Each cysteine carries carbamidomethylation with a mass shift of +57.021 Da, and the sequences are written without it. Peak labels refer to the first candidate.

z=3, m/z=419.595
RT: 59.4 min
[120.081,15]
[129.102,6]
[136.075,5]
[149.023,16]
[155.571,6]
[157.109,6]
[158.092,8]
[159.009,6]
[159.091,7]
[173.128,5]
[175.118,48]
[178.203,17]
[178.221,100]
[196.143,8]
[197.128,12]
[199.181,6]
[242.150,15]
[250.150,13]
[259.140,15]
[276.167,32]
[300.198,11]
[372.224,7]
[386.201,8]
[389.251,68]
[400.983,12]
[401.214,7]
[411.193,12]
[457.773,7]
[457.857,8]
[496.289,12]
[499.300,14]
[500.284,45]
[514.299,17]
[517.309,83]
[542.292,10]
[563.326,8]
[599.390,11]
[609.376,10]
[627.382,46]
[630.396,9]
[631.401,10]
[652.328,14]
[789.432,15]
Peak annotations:
175.118	y1 +R
276.167	y2 +T
389.251	y3 +L
517.309	y4 +Q
630.396	y5 +L
514.299	b4
627.382	b5 +L
157.109	y1-H2O
158.092	y1-NH3
259.140	y2-NH3
372.224	y3-NH3
499.300	y4-H2O
500.284	y4-NH3
250.150	y4-H2O^2
496.289	b4-H2O
609.376	b5-H2O
599.390	a5
242.150	int(LQ)
401.214	int(K[GG]AS)
Possible sequences:
1. LK[GG]ASLLQLTR, probability 99%
Formula: C55H101N17O16 | Calculated mass: 1255.7612 Da | Share of listed intensity explained: 59% | Backbone bonds with an ion: 6 of 9 | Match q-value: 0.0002 | Protein: Kinetochore protein Spc24 (SPC24, Q8NBT2) | Residues: 97-106 | Protein's organism: Homo sapiens | Measured neutral mass: 1255.763 Da

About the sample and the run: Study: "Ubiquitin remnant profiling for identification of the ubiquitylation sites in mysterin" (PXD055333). Species sampled: Homo sapiens. Protein cleavage by trypsin. Instrument used: Orbitrap Fusion Lumos. Fragmentation used: HCD.